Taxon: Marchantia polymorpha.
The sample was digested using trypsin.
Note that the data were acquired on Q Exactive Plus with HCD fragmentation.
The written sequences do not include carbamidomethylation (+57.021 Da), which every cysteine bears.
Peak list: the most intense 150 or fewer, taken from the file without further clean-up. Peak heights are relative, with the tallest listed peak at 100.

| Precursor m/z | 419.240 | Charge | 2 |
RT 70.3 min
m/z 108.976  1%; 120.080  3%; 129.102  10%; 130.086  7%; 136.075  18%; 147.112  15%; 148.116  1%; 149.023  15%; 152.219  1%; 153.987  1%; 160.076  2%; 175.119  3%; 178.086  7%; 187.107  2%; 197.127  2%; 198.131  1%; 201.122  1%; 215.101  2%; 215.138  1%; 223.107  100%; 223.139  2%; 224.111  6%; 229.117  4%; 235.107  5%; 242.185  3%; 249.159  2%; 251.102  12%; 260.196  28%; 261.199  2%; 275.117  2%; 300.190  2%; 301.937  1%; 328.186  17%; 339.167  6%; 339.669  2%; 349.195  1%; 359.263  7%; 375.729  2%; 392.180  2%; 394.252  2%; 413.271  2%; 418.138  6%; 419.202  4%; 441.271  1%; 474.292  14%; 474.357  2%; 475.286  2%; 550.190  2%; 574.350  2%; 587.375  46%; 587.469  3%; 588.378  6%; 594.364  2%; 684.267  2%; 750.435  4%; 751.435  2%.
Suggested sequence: SYLDVLK
Confidence: 0.99
Backbone bonds with an ion: 6 of 6
Measured neutral mass: 836.465 Da
Order not shown by the fragments: none
Assigned peaks: 129.10 = y1-H2O | 130.09 = y1-NH3 | 136.08 = Y immonium | 147.11 = y1 | 148.12 = y1 isotope | 187.11 = internal DV-CO | 201.12 = internal LD-CO | 215.10 = internal DV | 223.11 = a2 | 224.11 = a2 isotope | 229.12 = internal LD | 242.19 = y2-H2O | 251.10 = b2 | 260.20 = y2 | 261.20 = y2 isotope | 328.19 = internal LDV | 359.26 = y3 | 392.18 = internal YLD | 441.27 = internal LDVL | 474.29 = y4 | 587.38 = y5 | 588.38 = y5 isotope | 750.44 = y6 | 751.44 = y6 isotope